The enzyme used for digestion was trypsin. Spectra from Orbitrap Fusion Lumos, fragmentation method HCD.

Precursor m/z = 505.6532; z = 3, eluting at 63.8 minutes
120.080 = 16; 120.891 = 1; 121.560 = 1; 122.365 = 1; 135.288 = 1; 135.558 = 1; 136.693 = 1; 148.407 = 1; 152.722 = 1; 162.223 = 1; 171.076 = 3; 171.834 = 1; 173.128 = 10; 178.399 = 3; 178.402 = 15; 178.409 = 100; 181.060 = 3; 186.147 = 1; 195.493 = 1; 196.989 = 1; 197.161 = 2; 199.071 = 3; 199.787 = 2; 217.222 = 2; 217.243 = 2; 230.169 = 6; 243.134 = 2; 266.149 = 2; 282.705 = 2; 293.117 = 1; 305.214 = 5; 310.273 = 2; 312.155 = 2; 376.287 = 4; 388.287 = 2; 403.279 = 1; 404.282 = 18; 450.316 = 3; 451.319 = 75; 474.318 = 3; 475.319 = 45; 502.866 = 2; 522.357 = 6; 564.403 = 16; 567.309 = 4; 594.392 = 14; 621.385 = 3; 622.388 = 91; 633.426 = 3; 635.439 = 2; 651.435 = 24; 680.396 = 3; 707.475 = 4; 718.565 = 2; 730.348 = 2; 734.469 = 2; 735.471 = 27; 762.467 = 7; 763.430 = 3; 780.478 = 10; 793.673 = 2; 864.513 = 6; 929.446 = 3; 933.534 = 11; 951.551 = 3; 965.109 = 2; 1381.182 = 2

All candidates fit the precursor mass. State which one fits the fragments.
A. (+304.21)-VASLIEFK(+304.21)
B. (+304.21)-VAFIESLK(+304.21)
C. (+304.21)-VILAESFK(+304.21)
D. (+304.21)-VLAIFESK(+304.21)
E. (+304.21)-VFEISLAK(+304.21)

B, i.e. (+304.21)-VAFIESLK(+304.21).

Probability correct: 0.99
Identified fragments: 451.32 (y1 +K(+304.21)); 564.40 (y2 +L); 282.71 (y2^2+); 651.44 (y3 +S); 780.48 (y4 +E); 404.28 (b1 +(+304.21)-V); 475.32 (b2 +A); 622.39 (b3 +F); 735.47 (b4 +I); 864.51 (b5 +E); 951.55 (b6 +S); 633.43 (y3-H2O); 762.47 (y4-H2O); 933.53 (b6-H2O); 376.29 (a1); 594.39 (a3); 707.48 (a4); 243.13 (internal-IE); 120.08 (imm(F)); 305.21 (whole tag)